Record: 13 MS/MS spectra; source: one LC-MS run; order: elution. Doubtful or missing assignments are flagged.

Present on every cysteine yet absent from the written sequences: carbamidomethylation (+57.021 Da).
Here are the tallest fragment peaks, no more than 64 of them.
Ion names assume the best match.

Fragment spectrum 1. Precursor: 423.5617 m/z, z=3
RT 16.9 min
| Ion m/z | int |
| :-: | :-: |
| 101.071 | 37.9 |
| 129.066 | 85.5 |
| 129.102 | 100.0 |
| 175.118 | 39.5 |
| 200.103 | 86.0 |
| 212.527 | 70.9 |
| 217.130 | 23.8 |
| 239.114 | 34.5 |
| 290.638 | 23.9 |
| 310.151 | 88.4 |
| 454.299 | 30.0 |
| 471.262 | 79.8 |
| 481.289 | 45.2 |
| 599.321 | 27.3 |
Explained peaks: {"y1+ +R": 175.118, "y8++": 471.262, "y11++ +GAQ": 599.321, "b2+ +AG": 129.066, "b3+ +A": 200.103, "b4-H2O+": 310.151, "a2+": 101.071}
Top hit: AGAQPSPSRLER (probable)
Calculated monoisotopic mass: 1267.6633 Da | Precursor mass error: -0.0 ppm | Protein: Bifunctional enzyme IspD/IspF (ispDF, A0AAD3ZZ30) | Residues: 400-411

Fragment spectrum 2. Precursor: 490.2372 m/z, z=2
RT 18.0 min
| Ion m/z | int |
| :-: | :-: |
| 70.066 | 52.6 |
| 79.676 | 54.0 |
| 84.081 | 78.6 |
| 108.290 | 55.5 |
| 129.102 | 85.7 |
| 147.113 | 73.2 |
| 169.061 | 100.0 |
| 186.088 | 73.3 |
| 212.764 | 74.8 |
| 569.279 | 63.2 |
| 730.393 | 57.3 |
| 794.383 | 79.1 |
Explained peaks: {"y1+ +K": 147.113, "y4+ +M[Oxidation]FQ": 569.279, "y6+ +PQ": 794.383, "b2+ +AN": 186.088, "y1-H2O+": 129.102, "y6-CH4SO+": 730.393, "b2-NH3+": 169.061, "imm. P": 70.066, "imm. K-NH3": 84.081}
Top hit: ANPQM[Oxidation]FQK (probable)
Calculated monoisotopic mass: 978.4593 Da | Precursor mass error: +0.6 ppm

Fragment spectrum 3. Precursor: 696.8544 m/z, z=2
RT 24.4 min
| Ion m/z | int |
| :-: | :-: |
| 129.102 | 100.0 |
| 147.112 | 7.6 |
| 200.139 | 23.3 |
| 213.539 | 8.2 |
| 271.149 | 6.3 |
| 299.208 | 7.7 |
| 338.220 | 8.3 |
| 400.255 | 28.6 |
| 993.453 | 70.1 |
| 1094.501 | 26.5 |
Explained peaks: {"y1+ +K": 147.112, "y9+": 993.453, "y10+ +T": 1094.501, "b3+ +VAK": 299.208, "b4+ +T": 400.255, "y1-H2O+": 129.102, "y2-H2O+": 200.139}
Top hit: VAKTPDEAYEAAK (probable)
Calculated monoisotopic mass: 1391.6933 Da | Precursor mass error: +0.7 ppm | Protein: Succinate--CoA ligase [ADP-forming] subunit beta (sucC, A0AAD3X1V0) | Residues: 61-73

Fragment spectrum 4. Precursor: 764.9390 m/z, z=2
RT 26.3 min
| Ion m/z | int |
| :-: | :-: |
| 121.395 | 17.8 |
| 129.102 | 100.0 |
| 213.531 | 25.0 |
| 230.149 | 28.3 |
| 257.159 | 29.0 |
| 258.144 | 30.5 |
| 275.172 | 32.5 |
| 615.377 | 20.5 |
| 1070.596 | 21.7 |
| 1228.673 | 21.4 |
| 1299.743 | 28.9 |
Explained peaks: {"y2+ +QK": 275.172, "y6+": 615.377, "y11+": 1228.673, "y12+ +A": 1299.743, "b2+ +TK": 230.149, "b10+": 1070.596, "y1-H2O+": 129.102, "y2-H2O+": 257.159, "y2-NH3+": 258.144}
Top hit: TKADQEKLGVAIQK (probable)
Calculated monoisotopic mass: 1527.8621 Da | Precursor mass error: +0.9 ppm

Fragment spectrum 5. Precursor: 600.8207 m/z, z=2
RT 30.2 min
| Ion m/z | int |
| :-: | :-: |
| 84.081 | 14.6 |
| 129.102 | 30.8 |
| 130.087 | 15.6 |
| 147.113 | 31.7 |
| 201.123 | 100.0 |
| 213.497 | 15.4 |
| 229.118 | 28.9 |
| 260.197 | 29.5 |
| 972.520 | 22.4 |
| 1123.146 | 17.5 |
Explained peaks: {"y1+ +K": 147.113, "y2+ +L": 260.197, "y9+": 972.520, "b2+ +DL": 229.118, "y1-H2O+": 129.102, "y1-NH3+": 130.087, "a2+": 201.123, "imm. K-NH3": 84.081}
Top hit: DLNGAARNELK (probable)
Calculated monoisotopic mass: 1199.6258 Da | Precursor mass error: +0.8 ppm | Protein: Primosomal protein (PWF71_06030, A0AAJ5VDH8) | Residues: 349-359

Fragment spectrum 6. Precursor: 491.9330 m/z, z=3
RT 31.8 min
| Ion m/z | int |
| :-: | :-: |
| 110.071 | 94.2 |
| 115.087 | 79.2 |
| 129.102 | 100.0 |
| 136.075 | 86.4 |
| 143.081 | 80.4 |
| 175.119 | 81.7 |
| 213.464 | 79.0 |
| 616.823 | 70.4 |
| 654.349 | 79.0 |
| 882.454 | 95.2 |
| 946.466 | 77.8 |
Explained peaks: {"y1+ +R": 175.119, "y6+": 654.349, "y11++": 616.823, "b2+ +AA": 143.081, "a2+": 115.087, "imm. Y": 136.075}
Top hit: AAVSATRYPPEGVR (probable)
Calculated monoisotopic mass: 1472.7736 Da | Precursor mass error: +2.4 ppm

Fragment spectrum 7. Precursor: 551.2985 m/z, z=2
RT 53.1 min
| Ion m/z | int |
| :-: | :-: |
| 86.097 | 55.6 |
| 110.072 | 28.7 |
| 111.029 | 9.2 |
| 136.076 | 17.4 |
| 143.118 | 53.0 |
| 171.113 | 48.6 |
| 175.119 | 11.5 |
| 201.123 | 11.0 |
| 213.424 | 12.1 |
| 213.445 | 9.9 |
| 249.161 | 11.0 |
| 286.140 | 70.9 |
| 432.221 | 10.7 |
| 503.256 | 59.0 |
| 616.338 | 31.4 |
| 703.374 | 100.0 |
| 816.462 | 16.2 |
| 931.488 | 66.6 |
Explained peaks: {"y1+ +R": 175.119, "y4+ +EAG": 432.221, "y5+ +A": 503.256, "y6+ +L": 616.338, "y7+ +S": 703.374, "y8+ +L": 816.462, "y9+ +D": 931.488, "b2+ +VA": 171.113, "b3+ +D": 286.140, "a2+": 143.118, "int(LS)": 201.123, "imm. L/I": 86.097}
Top hit: VADLSLAEAGR (secure)
Calculated monoisotopic mass: 1100.5826 Da | Precursor mass error: -0.1 ppm

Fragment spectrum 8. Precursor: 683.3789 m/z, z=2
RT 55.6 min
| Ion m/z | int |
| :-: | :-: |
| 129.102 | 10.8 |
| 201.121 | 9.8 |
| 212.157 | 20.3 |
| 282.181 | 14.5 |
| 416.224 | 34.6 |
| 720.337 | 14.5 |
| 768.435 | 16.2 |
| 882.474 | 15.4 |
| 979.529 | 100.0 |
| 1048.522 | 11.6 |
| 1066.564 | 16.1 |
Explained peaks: {"y4+": 416.224, "y8+": 768.435, "y10+ +GG": 882.474, "y11+ +P": 979.529, "y12+ +S": 1066.564, "b2+ +IS": 201.121, "b3-H2O+": 282.181}
Top hit: ISVSPGGPAALPSGR (probable)
Calculated monoisotopic mass: 1364.7412 Da | Precursor mass error: +1.5 ppm

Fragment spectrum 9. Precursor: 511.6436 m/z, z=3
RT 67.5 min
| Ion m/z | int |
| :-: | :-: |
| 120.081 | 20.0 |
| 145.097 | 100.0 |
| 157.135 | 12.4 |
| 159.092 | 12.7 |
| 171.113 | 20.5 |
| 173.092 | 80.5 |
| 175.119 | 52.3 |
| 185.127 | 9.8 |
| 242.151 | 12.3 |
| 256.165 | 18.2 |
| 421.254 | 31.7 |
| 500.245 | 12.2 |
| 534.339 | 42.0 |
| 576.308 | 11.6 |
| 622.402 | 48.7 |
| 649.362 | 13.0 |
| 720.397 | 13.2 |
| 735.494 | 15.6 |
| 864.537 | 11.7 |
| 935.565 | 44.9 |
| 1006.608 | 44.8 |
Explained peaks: {"y5+": 622.402, "y6+ +L": 735.494, "y7+ +E": 864.537, "y8+ +A": 935.565, "y9+ +A": 1006.608, "b2+ +TA": 173.092, "a2+": 145.097, "int(AL-CO)": 157.135, "int(AV)": 171.113, "int(AL)": 185.127, "int(AVA)": 242.151, "int(AAL)": 256.165}
Top hit: TAVAALAAELPLHKK (probable)
Calculated monoisotopic mass: 1531.9086 Da | Precursor mass error: +0.2 ppm

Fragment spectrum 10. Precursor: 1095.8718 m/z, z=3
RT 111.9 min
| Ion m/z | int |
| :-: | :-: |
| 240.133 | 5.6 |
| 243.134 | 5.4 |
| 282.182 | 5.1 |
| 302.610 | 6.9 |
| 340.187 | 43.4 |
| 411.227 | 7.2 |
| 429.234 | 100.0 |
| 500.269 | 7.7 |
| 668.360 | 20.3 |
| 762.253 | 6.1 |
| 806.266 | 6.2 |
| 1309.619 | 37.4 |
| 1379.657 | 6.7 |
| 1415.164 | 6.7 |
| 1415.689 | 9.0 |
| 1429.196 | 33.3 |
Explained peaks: {"y4+": 429.234, "y5+ +A": 500.269, "y7+ +PA": 668.360, "y25++": 1379.657, "b23++": 1309.619, "b26++ +PAA": 1429.196, "y4-H2O+": 411.227, "int(PAA)": 240.133, "int(EL)": 243.134, "int(API)": 282.182, "int(PEL)": 340.187}
Top hit: IVEEGGPELADRLENEGYDRFLDPAAPIEA (uncertain)

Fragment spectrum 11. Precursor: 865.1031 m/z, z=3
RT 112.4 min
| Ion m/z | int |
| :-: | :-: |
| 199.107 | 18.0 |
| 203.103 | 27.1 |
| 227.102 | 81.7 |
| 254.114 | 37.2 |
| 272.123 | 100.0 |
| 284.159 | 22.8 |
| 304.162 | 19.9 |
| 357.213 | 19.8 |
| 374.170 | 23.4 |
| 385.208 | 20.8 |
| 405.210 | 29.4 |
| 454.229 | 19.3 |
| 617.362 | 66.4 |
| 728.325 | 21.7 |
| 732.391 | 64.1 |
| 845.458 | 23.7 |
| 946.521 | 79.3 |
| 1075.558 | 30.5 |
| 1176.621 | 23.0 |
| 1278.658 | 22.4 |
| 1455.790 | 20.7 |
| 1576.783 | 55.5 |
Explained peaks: {"y2+ +ER": 304.162, "y3+ +T": 405.210, "y5+ +LV": 617.362, "y6+ +D": 732.391, "y8+ +TI": 946.521, "y9+ +E": 1075.558, "y10+ +T": 1176.621, "b2+ +TT": 203.103, "b3-H2O+": 272.123, "b4-H2O+": 385.208, "int(PE-CO)": 199.107, "int(PE)": 227.102, "int(PEF)": 374.170, "int(PAGEV)": 454.229}
Top hit: TTSLPEFPAGEVSTTETIDLVTER (probable)
Calculated monoisotopic mass: 2592.2807 Da | Precursor mass error: +2.6 ppm

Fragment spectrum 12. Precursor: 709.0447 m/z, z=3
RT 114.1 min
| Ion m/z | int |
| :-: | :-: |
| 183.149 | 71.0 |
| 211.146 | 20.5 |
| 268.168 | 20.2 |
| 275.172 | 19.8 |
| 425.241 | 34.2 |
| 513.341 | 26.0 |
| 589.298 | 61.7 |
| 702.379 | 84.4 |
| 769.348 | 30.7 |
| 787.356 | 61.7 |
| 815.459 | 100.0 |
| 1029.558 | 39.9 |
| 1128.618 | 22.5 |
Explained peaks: {"y3+ +GAK": 275.172, "y6+ +DQA": 589.298, "y7+ +L": 702.379, "y8+ +I": 815.459, "y10+ +DV": 1029.558, "y11+ +V": 1128.618, "b8+": 787.356, "b8-H2O+": 769.348, "int(PL-CO)": 183.149, "int(PL)": 211.146, "int(PLVD)": 425.241}
Top hit: QVDASTGQPLVDVILDQAGAK (probable)
Calculated monoisotopic mass: 2124.1063 Da | Precursor mass error: +2.8 ppm

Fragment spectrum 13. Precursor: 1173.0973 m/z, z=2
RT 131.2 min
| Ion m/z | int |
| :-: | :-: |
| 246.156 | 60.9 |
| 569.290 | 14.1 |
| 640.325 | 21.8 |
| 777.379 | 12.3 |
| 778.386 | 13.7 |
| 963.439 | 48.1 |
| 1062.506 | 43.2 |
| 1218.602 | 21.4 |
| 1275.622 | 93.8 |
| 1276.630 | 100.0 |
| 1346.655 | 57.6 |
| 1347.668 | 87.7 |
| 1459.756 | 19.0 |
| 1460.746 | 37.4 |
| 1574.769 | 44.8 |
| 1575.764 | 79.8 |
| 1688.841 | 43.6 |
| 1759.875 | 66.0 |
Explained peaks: {"y2+ +AR": 246.156, "y7+": 777.379, "y9+ +GE": 963.439, "y10+ +V": 1062.506, "y12+ +GV": 1218.602, "y13+ +G": 1275.622, "y14+ +A": 1346.655, "y15+ +L": 1459.756, "y16+ +D": 1574.769, "b6-H2O+": 569.290, "b7-H2O+": 640.325, "y13+ isotope": 1276.630, "y14+ isotope": 1347.668, "y16+ isotope": 1575.764}
Top hit: SEVGTLAIDLAGGVVGETLSDDAR (probable)
Calculated monoisotopic mass: 2344.1758 Da | Precursor mass error: +1.8 ppm

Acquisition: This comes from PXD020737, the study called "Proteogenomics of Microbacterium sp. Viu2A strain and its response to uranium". Species sampled: Microbacterium sp. Shotgun proteomics of the bacterium Microbacterium sp. Viu2A exposed to 10 µM uranyl nitrate versus an unexposed control. Cells were sampled 30 min, 4 h and 24 h after exposure, and proteins were identified against a database derived from the strain's complete genome. Recorded for this sample: strain: Viu2A. Digestion enzyme: trypsin. Measured on Q Exactive HF.